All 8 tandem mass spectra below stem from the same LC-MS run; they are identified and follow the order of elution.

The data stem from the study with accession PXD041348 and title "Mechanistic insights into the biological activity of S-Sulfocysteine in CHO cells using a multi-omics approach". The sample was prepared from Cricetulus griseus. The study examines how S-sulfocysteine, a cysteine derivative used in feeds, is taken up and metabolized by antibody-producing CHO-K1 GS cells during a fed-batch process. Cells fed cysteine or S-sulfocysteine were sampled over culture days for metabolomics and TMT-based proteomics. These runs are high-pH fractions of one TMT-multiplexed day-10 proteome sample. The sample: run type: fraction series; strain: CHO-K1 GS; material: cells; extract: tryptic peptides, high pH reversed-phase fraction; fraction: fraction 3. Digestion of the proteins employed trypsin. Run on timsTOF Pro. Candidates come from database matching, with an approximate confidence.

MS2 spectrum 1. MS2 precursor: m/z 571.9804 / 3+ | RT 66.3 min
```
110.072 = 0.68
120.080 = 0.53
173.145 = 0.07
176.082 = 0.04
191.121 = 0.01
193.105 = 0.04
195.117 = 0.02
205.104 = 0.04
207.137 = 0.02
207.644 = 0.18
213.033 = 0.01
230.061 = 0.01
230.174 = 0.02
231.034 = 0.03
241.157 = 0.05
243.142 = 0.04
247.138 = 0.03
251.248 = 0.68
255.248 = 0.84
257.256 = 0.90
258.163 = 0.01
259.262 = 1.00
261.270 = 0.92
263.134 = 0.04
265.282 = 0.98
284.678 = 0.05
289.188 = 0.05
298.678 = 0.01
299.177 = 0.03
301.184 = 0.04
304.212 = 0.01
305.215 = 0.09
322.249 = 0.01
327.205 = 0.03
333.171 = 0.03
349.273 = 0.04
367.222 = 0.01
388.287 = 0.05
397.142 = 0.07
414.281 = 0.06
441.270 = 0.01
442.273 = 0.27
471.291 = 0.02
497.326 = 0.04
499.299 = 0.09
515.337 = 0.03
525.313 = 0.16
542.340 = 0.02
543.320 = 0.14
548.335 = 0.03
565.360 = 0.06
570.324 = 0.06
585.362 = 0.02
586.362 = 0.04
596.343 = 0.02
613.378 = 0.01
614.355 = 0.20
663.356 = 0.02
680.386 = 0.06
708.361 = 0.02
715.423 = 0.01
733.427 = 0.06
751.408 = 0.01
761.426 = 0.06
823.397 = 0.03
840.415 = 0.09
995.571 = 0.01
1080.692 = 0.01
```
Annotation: 565.360 -> y2, 680.386 -> y3, 840.415 -> y4, 442.273 -> b1, 543.320 -> b2, 614.355 -> b3, 761.426 -> b4, 548.335 -> y2-NH3, 663.356 -> y3-NH3, 823.397 -> y4-NH3, 525.313 -> b2-H2O, 596.343 -> b3-H2O, 298.678 -> b3-H2O++, 414.281 -> a1, 586.362 -> a3, 733.427 -> a4, 708.361 -> internal C(+57.02)DK(+304.21), 110.072 -> imm H, 120.080 -> imm F, 305.215 -> cleaved tag
Rank 1: (+304.21)-HTAFIC(+57.02)DK(+304.21)N [0.99]

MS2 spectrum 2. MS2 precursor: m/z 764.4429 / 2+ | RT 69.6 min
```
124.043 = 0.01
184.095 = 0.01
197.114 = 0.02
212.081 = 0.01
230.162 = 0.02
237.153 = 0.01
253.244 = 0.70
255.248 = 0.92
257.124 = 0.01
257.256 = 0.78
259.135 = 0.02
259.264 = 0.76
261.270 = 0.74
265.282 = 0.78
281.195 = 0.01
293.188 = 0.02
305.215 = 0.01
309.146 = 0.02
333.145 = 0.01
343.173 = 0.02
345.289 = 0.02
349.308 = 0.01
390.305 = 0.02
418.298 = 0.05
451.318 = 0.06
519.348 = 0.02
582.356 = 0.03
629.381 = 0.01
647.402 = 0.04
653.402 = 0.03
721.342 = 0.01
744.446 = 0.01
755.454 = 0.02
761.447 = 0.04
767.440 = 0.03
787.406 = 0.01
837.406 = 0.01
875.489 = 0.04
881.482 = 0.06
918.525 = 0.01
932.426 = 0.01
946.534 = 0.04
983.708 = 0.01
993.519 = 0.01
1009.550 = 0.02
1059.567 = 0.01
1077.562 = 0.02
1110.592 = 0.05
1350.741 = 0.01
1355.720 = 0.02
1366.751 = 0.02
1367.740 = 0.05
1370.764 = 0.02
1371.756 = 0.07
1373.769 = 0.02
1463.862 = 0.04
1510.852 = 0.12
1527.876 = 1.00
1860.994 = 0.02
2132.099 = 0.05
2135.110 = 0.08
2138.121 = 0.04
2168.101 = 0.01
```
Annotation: 451.318 -> y1, 582.356 -> y2, 653.402 -> y3, 767.440 -> y4, 881.482 -> y5, 1009.550 -> y6, 1110.592 -> y7, 418.298 -> b1, 519.348 -> b2, 647.402 -> b3, 761.447 -> b4, 875.489 -> b5, 946.534 -> b6, 1077.562 -> b7, 1059.567 -> b7-H2O, 390.305 -> a1, 1527.876 -> prec, 305.215 -> cleaved tag
Rank 1: (+304.21)-ITQNNAMK(+304.21) [0.90]

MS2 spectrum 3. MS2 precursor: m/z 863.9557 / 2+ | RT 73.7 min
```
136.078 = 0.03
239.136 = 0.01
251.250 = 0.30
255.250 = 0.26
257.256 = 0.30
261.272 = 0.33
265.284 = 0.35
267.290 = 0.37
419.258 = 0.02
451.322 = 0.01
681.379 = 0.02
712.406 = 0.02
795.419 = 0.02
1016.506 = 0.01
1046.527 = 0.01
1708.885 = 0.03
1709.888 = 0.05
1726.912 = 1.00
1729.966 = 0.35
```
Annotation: 451.322 -> y1, 712.406 -> y3, 1046.527 -> y6, 419.258 -> b1, 681.379 -> b3, 795.419 -> b4, 1726.912 -> prec, 136.078 -> imm Y
Rank 1: (+304.21)-NYVNGYC(+57.02)TK(+304.21) [0.90]

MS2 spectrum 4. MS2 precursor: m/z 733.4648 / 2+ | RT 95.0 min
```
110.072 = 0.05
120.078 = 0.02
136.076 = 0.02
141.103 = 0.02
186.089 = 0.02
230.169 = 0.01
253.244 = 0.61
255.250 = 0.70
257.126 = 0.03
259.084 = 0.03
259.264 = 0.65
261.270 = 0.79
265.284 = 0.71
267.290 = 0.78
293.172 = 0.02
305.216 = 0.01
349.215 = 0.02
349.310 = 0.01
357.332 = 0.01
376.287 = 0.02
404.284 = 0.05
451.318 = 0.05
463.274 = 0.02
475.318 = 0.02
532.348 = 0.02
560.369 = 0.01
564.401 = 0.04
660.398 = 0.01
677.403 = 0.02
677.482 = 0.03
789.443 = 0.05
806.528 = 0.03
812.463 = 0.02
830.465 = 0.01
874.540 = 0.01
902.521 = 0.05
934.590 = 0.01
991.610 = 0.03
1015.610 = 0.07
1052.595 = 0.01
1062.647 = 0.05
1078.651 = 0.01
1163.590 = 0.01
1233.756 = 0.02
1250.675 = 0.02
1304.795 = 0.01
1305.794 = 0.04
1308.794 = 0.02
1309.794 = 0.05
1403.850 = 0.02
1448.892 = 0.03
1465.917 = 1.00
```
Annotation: 451.318 -> y1, 564.401 -> y2, 677.482 -> y3, 806.528 -> y4, 934.590 -> y5, 991.610 -> y6, 1062.647 -> y7, 404.284 -> b1, 475.318 -> b2, 532.348 -> b3, 660.398 -> b4, 789.443 -> b5, 902.521 -> b6, 1015.610 -> b7, 376.287 -> a1, 1465.917 -> prec, 305.216 -> cleaved tag
Rank 1: (+304.21)-VAGQELLK(+304.21) [0.90]

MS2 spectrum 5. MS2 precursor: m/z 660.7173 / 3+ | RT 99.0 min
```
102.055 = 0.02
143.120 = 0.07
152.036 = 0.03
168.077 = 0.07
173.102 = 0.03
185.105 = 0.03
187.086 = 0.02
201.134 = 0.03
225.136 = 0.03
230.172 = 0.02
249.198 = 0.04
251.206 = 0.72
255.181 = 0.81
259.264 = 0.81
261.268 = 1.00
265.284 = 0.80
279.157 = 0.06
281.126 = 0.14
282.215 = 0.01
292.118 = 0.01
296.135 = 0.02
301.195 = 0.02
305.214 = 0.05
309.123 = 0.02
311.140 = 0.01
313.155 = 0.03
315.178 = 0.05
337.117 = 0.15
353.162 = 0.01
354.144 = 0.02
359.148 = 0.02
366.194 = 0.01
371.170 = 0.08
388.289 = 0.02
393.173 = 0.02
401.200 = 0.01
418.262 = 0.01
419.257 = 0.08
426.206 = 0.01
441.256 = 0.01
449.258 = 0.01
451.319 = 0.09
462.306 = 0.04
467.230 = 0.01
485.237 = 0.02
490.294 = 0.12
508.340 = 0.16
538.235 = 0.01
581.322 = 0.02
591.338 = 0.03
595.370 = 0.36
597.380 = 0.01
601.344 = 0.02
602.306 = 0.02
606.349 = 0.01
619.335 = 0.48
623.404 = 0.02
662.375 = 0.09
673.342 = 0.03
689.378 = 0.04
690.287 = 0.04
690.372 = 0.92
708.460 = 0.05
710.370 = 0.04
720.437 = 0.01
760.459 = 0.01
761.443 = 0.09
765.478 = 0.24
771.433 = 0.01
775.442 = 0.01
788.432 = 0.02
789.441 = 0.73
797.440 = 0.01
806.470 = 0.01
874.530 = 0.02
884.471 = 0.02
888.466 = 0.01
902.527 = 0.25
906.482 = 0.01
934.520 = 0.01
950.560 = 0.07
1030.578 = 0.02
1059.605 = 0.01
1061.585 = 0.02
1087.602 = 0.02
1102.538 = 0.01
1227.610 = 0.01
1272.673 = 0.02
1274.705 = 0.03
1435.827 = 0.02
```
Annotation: 451.319 -> y1, 508.340 -> y2, 595.370 -> y3, 708.460 -> y4, 765.478 -> y5, 950.560 -> y7, 419.257 -> b1, 490.294 -> b2, 619.335 -> b3, 690.372 -> b4, 789.441 -> b5, 902.527 -> b6, 1030.578 -> b7, 1087.602 -> b8, 1272.673 -> b10, 1061.585 -> y8-NH3, 602.306 -> b3-NH3, 673.342 -> b4-NH3, 771.433 -> b5-H2O, 591.338 -> a3, 662.375 -> a4, 761.443 -> a5, 874.530 -> a6, 1059.605 -> a8, 102.055 -> imm E, 305.214 -> cleaved tag
Rank 1: (+304.21)-NAEAVLQGQGLSGK(+304.21) [0.99]

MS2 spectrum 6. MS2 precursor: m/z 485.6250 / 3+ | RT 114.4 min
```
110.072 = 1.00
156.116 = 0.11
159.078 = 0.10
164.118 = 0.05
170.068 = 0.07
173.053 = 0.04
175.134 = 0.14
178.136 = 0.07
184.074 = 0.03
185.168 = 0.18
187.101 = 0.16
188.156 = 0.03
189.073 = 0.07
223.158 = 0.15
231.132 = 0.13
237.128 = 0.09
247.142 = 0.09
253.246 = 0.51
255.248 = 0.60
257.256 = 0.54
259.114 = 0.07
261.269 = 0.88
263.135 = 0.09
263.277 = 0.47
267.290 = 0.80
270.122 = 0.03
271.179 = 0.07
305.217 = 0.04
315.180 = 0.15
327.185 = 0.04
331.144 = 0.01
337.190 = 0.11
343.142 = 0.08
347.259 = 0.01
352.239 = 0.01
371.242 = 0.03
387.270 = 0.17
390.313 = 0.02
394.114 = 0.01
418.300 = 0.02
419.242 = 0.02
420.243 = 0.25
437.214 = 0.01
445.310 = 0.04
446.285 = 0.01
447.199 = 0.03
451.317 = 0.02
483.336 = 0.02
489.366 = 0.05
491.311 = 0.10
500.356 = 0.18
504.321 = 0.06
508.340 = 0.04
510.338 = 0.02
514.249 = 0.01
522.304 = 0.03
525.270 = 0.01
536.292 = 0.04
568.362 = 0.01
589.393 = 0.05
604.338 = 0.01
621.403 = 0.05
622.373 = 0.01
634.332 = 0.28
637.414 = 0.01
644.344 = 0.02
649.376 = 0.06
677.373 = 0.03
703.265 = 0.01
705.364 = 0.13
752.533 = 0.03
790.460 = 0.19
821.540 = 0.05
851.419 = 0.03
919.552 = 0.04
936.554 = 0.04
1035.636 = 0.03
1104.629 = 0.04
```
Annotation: 387.270 -> y3, 500.356 -> y4, 637.414 -> y5, 821.540 -> y7, 936.554 -> y8, 1035.636 -> y9, 420.243 -> b1, 634.332 -> b3, 705.364 -> b4, 271.179 -> y2-NH3, 483.336 -> y4-NH3, 919.552 -> y8-NH3, 491.311 -> a2, 437.214 -> internal DALH, 110.072 -> imm H, 305.217 -> cleaved tag
Rank 1: (+304.21)-DVDALHLVLR [0.98]

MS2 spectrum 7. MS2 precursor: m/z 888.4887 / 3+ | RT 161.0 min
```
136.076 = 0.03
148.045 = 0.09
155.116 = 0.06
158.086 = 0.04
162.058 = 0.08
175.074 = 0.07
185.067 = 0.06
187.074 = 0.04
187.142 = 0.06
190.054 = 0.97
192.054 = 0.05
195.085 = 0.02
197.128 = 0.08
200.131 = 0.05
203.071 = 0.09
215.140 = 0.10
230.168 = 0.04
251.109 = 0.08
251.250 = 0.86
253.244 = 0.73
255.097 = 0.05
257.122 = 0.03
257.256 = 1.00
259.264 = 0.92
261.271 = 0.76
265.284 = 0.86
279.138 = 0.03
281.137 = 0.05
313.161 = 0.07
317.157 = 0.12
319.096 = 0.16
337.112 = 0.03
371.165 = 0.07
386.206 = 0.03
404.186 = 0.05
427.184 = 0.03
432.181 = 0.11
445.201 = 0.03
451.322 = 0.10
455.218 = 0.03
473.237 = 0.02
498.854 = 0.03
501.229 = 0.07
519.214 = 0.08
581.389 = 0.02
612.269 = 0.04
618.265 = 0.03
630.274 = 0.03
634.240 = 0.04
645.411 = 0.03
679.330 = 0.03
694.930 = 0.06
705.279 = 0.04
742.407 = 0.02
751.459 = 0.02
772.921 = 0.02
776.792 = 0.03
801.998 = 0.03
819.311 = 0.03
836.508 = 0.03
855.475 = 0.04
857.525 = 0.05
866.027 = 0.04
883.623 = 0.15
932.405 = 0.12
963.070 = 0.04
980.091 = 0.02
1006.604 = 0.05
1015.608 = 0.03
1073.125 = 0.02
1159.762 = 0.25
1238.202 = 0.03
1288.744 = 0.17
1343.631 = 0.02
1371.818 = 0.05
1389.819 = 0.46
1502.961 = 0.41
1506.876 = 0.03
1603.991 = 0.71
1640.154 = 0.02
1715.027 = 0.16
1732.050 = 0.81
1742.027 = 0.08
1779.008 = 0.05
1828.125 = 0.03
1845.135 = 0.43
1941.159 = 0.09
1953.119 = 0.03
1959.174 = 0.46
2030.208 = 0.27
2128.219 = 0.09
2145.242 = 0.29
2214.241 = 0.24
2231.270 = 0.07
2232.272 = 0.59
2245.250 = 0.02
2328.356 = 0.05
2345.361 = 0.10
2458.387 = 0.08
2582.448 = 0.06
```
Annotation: 451.322 -> y1, 883.623 -> y2, 498.854 -> y3++, 1159.762 -> y4, 1502.961 -> y7, 1603.991 -> y8, 1732.050 -> y9, 1845.135 -> y10, 1959.174 -> y11, 980.091 -> y11++, 2030.208 -> y12, 1015.608 -> y12++, 2145.242 -> y13, 1073.125 -> y13++, 2232.272 -> y14, 2345.361 -> y15, 190.054 -> b1, 319.096 -> b2, 432.181 -> b3, 519.214 -> b4, 634.240 -> b5, 705.279 -> b6, 819.311 -> b7, 932.405 -> b8, 1715.027 -> y9-NH3, 857.525 -> y9-H2O++, 1828.125 -> y10-NH3, 1941.159 -> y11-H2O, 1006.604 -> y12-H2O++, 2128.219 -> y13-NH3, 2214.241 -> y14-H2O, 2328.356 -> y15-NH3, 255.097 -> b2-CH4SO, 162.058 -> a1, 404.186 -> a3, 197.128 -> internal TL-H2O, 215.140 -> internal TL, 136.076 -> imm Y
Rank 1: (+42.01)-M(+15.99)ELSDANLQTLTEYLK(+304.21)K(+304.21) [0.99]

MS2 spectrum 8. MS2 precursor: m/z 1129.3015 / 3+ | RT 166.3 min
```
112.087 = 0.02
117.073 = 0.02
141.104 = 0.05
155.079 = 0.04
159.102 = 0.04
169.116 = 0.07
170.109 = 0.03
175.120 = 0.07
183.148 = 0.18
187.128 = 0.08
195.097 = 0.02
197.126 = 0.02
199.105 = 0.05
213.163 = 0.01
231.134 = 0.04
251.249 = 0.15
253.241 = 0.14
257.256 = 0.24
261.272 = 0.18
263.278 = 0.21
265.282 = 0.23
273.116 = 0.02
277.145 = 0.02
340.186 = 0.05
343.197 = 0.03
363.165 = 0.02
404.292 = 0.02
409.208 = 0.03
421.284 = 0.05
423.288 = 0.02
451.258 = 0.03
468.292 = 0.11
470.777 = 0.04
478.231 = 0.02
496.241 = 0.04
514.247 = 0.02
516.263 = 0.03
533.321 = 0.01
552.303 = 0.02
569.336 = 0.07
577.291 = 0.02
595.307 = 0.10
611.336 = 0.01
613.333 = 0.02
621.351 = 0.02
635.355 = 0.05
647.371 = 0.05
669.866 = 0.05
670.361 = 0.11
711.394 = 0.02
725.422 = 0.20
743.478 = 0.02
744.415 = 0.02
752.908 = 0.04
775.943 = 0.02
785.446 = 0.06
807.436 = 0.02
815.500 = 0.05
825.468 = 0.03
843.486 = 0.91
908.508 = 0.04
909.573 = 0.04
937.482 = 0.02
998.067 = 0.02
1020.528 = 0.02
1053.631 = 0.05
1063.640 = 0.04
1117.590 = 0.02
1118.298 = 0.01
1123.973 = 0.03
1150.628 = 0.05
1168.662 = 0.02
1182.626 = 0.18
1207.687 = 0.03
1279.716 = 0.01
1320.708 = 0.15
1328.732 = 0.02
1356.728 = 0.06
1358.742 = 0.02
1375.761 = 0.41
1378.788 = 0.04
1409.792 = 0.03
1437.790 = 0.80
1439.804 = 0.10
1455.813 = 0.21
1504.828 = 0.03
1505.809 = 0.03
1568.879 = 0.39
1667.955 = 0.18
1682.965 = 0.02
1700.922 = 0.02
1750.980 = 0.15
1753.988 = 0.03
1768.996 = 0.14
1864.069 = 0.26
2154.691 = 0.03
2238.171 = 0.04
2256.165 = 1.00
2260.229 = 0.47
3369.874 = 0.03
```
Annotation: 175.120 -> y1, 468.292 -> y4, 569.336 -> y5, 725.422 -> y7, 1063.640 -> y11, 1207.687 -> y13, 1375.761 -> y15, 1504.828 -> y16, 752.908 -> y16++, 533.321 -> b2, 647.371 -> b4, 744.415 -> b5, 843.486 -> b6, 1053.631 -> b8, 1356.728 -> b11, 1455.813 -> b12, 1568.879 -> b13, 1667.955 -> b14, 1768.996 -> b15, 451.258 -> y4-NH3, 552.303 -> y5-NH3, 1358.742 -> y15-NH3, 1700.922 -> y18-H2O, 825.468 -> b6-H2O, 1437.790 -> b12-H2O, 1750.980 -> b15-H2O, 1864.069 -> b16-H2O, 1328.732 -> a11, 197.126 -> internal PV, 340.186 -> internal PLE, 514.247 -> internal PLESS, 112.087 -> imm R-NH3
Rank 1: (+304.21)-VEGGPVPLESSVLVTIEPAGSGPALGVTPPVR [0.99]